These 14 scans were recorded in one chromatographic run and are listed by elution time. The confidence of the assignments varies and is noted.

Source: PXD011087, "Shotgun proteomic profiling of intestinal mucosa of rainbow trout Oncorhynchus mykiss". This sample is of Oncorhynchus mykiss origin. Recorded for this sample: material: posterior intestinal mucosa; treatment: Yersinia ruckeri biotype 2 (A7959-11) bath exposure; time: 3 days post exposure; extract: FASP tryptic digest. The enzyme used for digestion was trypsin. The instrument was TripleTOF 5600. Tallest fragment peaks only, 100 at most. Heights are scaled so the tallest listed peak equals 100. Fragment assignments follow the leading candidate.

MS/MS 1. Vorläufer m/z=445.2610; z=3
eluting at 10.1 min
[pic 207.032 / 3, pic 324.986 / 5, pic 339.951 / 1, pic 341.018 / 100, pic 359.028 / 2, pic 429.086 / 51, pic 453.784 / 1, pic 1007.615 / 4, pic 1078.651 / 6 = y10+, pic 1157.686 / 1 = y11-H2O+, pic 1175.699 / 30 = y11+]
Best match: SAPSIGGVKKPHR (0.60)

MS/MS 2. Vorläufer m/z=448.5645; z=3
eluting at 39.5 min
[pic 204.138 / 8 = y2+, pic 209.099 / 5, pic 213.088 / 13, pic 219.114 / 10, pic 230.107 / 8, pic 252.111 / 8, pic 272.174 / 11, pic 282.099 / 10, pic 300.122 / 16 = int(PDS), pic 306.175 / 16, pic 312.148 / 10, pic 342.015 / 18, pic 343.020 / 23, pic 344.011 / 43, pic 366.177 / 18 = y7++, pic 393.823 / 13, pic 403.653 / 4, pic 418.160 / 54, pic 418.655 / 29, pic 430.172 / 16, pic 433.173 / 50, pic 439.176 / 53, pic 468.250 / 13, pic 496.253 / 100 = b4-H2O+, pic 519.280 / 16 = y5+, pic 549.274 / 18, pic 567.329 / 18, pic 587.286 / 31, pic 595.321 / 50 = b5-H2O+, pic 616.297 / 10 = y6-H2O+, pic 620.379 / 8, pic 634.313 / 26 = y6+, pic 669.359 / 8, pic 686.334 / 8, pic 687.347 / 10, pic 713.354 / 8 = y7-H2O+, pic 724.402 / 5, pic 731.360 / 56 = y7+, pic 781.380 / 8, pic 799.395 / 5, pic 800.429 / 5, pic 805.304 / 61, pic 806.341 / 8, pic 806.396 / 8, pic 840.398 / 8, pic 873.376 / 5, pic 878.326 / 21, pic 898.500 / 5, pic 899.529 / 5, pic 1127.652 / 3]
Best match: EDLRVPDSDLGK (0.90)
Precursor error: -0.9 ppm
Backbone bonds with an ion: 4 of 11

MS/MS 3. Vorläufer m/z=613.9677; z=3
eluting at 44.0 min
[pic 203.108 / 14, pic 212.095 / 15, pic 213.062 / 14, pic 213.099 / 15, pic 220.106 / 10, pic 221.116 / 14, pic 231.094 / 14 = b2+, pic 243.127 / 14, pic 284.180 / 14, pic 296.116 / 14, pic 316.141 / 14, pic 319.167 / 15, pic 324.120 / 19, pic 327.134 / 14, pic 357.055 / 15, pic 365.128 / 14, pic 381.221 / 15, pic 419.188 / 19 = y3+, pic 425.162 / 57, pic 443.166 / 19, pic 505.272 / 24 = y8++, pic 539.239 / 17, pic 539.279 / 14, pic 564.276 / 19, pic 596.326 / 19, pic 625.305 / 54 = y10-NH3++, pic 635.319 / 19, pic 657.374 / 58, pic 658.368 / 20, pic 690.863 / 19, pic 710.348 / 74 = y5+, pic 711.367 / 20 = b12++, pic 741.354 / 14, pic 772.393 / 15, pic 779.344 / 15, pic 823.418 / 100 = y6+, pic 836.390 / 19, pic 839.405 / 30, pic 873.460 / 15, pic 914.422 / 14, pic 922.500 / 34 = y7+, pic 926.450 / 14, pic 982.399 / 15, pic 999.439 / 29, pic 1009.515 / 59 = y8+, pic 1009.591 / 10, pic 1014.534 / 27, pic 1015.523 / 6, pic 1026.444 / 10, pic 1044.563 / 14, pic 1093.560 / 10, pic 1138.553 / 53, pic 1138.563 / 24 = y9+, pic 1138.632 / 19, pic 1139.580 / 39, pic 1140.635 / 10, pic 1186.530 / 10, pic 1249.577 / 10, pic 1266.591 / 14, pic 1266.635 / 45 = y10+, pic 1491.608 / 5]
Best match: ETETLQESVLYKEDR (0.99)
Precursor error: -4.6 ppm
Backbone bonds with an ion: 8 of 14

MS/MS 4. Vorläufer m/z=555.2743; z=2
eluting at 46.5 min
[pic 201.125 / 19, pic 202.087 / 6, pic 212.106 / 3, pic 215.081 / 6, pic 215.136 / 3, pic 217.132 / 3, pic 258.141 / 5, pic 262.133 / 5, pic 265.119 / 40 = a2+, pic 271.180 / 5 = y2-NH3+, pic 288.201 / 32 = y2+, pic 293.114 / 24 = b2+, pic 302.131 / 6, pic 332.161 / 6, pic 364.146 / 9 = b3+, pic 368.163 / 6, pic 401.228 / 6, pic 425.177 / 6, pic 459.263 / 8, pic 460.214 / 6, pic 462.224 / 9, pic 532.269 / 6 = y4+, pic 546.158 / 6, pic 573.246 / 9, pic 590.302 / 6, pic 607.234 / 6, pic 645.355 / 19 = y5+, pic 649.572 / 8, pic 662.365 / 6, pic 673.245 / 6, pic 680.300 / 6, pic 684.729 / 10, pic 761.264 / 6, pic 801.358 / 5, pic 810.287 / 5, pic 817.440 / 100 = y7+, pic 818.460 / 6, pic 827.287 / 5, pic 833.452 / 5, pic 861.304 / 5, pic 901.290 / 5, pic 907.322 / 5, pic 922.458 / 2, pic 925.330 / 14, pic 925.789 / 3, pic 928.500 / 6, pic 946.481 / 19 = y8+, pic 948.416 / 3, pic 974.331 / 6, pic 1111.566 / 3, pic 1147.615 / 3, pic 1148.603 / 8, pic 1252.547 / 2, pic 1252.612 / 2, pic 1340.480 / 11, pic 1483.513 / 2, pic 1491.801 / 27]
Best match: YEATLEDLR (0.99)
Precursor error: -5.4 ppm
Backbone bonds with an ion: 6 of 8
From protein: Keratin 18a, tandem duplicate 2 (LOC110532754, A0A8C7M141)
Organism: Oncorhynchus mykiss

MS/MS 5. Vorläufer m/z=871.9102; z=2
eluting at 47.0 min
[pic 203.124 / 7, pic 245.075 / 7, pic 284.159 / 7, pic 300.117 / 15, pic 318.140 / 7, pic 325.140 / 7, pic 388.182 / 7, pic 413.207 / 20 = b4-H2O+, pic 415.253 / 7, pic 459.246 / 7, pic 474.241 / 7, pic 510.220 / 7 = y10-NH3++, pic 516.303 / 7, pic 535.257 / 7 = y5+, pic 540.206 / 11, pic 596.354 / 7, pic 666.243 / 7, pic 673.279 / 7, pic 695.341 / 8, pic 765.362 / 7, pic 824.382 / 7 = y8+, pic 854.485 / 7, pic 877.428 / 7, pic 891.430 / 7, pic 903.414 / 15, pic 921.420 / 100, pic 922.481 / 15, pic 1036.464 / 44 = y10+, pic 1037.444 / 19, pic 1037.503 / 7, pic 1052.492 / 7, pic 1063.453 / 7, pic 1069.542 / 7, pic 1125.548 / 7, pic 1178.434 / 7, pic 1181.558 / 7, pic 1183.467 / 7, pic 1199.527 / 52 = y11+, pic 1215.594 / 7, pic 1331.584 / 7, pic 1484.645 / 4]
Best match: ETSLLYDPTTSSASDR (0.90)
Precursor error: +3.0 ppm
Backbone bonds with an ion: 4 of 15

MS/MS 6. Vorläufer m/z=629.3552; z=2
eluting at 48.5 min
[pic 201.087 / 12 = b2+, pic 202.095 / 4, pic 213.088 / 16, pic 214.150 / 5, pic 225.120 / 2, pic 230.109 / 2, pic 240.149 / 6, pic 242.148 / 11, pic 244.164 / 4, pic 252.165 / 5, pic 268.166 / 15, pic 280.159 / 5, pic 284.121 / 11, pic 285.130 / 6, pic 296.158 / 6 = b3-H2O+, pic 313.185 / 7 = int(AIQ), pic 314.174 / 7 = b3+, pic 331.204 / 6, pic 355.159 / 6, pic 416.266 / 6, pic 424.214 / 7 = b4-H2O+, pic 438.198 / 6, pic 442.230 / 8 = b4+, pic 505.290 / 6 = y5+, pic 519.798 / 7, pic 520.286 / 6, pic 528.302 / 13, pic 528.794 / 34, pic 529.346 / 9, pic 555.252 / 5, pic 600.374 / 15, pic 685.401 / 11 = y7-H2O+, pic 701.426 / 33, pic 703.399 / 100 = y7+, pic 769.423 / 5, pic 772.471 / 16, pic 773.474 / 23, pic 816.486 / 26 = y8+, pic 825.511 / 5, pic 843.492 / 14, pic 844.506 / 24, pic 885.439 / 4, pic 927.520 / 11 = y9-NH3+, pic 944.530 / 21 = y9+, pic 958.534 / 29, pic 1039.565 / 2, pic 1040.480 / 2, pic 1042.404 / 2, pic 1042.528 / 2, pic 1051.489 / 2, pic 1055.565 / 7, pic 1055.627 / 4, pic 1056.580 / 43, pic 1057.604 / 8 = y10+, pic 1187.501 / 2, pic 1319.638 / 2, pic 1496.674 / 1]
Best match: EAIQIPTVSTAK (0.90)
Precursor error: -1.4 ppm
Backbone bonds with an ion: 5 of 11
From protein: Peptidase M20 dimerisation domain-containing protein (LOC118939547, A0A8K9UPL6)
Organism: Oncorhynchus mykiss

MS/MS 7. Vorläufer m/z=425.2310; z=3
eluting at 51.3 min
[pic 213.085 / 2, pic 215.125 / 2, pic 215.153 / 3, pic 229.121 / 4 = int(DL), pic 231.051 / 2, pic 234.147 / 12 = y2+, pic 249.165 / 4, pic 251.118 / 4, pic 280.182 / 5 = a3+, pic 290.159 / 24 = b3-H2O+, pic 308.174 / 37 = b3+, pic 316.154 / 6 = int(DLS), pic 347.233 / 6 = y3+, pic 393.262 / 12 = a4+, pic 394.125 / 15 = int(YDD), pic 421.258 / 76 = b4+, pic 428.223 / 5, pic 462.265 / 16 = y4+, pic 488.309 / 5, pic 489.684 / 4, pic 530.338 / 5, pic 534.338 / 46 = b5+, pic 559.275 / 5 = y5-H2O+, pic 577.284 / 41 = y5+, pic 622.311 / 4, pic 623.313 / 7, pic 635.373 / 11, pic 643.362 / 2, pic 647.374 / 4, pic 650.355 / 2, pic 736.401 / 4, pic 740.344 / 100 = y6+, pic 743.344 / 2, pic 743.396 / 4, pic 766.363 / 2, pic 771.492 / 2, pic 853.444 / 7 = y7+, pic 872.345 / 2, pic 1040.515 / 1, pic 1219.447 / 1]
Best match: HGLIIYDDLSK (0.99)
Precursor error: -0.2 ppm
Backbone bonds with an ion: 7 of 10

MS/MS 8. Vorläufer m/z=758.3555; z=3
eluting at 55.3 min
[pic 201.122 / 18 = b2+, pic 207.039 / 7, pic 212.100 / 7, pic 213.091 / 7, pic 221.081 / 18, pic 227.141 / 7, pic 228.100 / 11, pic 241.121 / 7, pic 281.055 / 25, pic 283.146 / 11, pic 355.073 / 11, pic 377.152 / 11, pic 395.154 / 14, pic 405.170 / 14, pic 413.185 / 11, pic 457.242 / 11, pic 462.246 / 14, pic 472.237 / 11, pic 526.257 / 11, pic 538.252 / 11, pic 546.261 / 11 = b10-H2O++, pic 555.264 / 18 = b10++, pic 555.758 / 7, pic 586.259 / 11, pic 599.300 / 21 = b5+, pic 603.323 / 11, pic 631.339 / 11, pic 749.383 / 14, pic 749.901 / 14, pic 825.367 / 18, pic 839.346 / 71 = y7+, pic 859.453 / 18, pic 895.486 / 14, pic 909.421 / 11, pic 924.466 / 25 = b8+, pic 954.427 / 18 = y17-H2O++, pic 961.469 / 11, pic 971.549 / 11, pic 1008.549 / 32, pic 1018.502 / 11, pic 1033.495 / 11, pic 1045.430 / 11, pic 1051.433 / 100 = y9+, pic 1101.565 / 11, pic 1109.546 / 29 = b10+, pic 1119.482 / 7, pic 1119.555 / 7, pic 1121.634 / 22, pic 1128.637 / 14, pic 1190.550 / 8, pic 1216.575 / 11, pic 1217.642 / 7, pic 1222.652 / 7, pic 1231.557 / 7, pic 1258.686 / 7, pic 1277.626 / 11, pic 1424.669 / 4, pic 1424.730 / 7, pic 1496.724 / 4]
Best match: SLFHNPEVNALPDGYEGREE (0.90)
Precursor error: +2.2 ppm
Backbone bonds with an ion: 6 of 19
From protein: Cytochrome c oxidase subunit (GSONMT00045111001, A0A060WVK9)
Organism: Oncorhynchus mykiss

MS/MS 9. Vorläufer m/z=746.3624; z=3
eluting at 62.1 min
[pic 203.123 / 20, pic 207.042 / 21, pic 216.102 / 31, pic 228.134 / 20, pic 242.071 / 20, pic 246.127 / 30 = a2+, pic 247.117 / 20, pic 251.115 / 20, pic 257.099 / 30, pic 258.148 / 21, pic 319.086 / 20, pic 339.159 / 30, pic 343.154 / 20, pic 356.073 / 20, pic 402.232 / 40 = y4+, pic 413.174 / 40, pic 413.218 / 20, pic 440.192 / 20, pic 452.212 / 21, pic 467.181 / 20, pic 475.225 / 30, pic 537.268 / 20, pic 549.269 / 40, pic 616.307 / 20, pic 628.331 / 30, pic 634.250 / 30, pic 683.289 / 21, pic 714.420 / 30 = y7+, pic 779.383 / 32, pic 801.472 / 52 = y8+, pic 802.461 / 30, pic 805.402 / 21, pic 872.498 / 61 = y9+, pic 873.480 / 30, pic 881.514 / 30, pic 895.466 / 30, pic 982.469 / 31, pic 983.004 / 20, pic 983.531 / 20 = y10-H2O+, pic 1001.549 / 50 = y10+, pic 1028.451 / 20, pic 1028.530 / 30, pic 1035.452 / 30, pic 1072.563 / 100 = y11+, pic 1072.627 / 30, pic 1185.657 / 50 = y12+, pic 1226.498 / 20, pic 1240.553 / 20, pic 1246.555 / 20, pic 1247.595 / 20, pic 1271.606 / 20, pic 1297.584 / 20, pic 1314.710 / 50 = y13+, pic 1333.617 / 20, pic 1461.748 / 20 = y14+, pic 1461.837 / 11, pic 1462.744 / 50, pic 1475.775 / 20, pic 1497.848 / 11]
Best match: WSSDGSGVFEIAEASGVRPGTK (0.90)
Precursor error: -4.8 ppm
Backbone bonds with an ion: 9 of 21

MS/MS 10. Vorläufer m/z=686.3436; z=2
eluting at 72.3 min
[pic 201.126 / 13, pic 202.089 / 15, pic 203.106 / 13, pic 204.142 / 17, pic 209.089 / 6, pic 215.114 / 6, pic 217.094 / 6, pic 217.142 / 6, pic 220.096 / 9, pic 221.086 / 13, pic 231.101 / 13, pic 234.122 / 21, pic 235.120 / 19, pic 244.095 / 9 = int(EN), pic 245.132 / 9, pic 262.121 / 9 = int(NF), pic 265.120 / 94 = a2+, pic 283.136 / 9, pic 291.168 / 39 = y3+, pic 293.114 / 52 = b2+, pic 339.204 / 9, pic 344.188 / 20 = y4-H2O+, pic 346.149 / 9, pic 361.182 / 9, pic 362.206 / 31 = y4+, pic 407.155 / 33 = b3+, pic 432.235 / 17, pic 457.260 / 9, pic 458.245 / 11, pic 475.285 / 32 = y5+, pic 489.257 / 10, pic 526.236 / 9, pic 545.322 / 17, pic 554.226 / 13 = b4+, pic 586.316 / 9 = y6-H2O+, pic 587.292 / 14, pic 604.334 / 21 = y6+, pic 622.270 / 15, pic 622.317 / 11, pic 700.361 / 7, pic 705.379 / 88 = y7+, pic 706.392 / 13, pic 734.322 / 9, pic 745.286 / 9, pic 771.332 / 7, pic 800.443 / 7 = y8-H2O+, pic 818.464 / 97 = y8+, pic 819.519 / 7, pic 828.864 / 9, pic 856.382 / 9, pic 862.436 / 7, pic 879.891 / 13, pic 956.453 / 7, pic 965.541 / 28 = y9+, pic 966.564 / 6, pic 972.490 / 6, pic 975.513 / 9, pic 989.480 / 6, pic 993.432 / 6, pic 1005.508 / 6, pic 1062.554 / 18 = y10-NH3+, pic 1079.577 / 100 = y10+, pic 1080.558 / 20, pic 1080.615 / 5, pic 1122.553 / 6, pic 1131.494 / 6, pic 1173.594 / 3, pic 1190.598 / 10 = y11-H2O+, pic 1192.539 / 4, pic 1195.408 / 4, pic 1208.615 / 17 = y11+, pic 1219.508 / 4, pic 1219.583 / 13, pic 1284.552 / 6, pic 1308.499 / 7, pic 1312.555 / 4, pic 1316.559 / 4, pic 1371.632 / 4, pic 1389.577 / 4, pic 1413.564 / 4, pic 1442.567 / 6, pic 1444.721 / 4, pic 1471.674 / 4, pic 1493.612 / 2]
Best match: YENFLTELASGK (0.99)
Precursor error: +0.6 ppm
Backbone bonds with an ion: 9 of 11

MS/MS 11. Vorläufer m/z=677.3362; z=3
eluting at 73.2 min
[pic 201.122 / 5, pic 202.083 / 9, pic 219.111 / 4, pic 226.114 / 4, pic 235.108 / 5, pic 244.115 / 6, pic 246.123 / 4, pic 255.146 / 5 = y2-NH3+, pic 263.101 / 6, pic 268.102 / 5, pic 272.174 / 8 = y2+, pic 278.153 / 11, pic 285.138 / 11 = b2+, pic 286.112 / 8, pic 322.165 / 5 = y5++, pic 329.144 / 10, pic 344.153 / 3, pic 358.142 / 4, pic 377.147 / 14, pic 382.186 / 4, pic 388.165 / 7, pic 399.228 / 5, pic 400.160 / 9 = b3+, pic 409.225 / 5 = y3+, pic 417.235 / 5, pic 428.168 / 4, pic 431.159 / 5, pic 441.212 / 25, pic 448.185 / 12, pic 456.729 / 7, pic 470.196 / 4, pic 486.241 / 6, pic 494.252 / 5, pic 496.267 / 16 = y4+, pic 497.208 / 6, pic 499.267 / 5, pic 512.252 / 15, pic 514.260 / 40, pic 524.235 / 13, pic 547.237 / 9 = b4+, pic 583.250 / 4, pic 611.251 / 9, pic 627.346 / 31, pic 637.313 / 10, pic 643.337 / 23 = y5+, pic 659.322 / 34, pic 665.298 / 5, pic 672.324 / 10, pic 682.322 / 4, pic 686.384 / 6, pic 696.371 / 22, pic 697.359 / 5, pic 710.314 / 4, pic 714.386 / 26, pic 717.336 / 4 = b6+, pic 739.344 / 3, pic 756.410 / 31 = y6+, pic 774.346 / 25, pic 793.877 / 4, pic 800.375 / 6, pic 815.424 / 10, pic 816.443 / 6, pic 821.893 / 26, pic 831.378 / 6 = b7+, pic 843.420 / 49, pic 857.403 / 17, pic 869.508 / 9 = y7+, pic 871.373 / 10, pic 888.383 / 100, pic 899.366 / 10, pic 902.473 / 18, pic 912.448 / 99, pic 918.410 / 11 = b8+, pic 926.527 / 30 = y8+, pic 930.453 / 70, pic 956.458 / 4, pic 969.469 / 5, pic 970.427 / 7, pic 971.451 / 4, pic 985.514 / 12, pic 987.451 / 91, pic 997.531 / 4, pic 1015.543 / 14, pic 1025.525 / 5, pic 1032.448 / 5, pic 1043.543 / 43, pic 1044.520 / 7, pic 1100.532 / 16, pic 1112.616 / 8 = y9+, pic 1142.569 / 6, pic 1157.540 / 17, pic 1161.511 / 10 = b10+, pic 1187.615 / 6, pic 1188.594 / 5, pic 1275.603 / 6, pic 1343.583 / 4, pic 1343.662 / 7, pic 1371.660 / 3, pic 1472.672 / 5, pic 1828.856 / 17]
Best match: FHDFLGNSWGILFSHPR (0.90)
Precursor error: -4.5 ppm
Backbone bonds with an ion: 13 of 16
Probably co-isolated: RLEDLSESIVNDFAYMK (3+, m/z 677.33): y2+ 278.153, y4+ 512.252, b4+ 514.260, b5+ 627.346, y5+ 659.322, b6+ 714.386, b7+ 843.420, b8+ 930.453, b9+ 1043.543

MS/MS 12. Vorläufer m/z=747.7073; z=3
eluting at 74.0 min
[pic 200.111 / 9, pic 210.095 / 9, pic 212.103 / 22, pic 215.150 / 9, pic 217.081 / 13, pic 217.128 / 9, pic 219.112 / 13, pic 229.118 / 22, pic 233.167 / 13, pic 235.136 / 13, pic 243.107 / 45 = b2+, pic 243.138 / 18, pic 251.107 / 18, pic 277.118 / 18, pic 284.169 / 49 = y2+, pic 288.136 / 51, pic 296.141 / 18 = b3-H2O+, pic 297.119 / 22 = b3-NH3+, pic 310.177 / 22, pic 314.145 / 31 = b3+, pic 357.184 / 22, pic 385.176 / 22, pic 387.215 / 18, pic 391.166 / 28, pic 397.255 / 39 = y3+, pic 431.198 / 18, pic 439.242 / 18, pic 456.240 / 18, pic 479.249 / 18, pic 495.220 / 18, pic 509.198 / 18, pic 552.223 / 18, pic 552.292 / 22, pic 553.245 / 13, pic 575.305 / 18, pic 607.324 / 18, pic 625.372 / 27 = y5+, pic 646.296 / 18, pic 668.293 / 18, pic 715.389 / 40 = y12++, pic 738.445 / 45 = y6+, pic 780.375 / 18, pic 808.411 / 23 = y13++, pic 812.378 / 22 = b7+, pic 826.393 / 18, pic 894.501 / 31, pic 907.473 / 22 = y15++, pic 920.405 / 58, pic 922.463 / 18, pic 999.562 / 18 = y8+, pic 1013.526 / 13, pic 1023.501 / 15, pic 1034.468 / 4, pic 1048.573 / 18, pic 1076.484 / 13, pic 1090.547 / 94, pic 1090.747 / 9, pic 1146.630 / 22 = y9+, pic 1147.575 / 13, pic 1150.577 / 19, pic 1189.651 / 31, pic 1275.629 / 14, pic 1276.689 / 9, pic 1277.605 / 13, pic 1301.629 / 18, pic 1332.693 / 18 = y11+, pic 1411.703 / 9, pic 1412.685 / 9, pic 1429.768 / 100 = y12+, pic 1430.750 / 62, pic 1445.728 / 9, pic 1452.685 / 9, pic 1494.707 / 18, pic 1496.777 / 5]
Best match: NQANPTWPGEFNFLDIIHK (0.99)
Precursor error: -0.6 ppm
Backbone bonds with an ion: 12 of 18
From protein: C2 domain-containing protein (LOC110536422, A0A060ZXA1)
Organism: Oncorhynchus mykiss

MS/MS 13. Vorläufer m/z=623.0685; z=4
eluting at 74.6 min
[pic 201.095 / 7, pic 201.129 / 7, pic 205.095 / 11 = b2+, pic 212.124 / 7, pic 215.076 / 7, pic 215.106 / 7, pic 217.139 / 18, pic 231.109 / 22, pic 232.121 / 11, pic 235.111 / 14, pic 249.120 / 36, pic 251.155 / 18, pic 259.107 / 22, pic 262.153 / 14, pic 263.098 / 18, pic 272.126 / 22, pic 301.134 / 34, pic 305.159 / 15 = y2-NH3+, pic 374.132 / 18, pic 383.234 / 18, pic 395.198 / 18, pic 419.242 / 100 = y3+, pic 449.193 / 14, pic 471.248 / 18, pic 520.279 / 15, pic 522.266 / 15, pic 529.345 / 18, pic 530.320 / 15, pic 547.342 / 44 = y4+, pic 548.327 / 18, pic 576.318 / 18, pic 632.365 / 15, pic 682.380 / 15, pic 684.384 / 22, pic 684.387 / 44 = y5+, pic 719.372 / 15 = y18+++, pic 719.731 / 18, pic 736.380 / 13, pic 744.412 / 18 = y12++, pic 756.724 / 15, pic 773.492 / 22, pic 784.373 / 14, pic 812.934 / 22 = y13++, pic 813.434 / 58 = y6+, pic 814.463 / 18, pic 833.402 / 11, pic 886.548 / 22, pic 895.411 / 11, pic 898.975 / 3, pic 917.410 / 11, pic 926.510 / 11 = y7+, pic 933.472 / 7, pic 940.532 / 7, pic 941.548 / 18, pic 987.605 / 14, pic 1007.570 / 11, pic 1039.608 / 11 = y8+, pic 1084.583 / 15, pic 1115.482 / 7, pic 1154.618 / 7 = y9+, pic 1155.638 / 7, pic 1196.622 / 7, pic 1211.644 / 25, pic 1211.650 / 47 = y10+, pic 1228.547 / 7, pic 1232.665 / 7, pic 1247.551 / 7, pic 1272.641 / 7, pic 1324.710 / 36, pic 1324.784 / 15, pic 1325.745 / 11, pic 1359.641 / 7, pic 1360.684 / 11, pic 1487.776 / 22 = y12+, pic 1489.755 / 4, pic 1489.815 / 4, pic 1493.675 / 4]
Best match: GFEFDVGIHYIGDLLEHKPFR (0.99)
Precursor error: -3.6 ppm
Backbone bonds with an ion: 12 of 20

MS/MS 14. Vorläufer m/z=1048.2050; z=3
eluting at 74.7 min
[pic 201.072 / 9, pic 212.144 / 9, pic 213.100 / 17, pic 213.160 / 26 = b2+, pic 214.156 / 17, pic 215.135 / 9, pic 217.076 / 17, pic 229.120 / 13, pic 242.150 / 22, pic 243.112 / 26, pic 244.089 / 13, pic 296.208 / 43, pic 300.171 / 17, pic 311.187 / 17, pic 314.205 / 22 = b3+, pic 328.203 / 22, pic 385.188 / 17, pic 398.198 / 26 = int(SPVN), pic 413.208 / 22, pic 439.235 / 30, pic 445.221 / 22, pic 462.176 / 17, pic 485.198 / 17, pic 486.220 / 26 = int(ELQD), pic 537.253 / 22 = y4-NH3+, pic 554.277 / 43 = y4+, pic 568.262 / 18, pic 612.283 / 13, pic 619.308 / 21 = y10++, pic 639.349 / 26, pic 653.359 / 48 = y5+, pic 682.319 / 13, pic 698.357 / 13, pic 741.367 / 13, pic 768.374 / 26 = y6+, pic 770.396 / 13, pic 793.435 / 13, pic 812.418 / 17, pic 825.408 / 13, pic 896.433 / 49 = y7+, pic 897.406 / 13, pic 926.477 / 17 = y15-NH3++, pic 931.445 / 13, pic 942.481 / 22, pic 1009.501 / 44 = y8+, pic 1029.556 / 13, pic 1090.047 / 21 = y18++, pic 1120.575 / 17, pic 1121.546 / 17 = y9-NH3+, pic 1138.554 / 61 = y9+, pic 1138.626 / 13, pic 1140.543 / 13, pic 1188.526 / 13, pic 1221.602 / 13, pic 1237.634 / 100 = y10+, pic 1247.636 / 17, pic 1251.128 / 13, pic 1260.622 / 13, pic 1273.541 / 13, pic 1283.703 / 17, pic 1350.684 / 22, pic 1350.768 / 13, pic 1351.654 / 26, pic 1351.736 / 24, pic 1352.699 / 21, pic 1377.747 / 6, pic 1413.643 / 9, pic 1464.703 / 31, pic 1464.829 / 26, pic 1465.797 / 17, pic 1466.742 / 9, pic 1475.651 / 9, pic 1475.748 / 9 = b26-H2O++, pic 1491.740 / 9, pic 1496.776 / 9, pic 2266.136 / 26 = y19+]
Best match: VITLDTSFSPVNQLYNIVELQDVHQNR (0.90)
Precursor error: -5.2 ppm
Backbone bonds with an ion: 11 of 26